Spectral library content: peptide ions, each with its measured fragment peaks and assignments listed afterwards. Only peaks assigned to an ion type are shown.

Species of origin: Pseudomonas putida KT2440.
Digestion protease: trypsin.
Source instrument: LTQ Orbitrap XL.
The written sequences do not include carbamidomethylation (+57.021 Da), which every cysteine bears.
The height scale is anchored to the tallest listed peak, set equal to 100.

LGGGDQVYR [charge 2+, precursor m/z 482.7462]
[72.081,11] imm V
[86.097,100] imm L/I
[143.118,8] a2
[171.112,16] b2
[175.119,8] y1
[338.182,7] y2
[437.249,4] y3
[565.306,10] y4
[737.356,3] y6
[794.377,20] y7
[851.399,51] y8
ID confidence: 0.99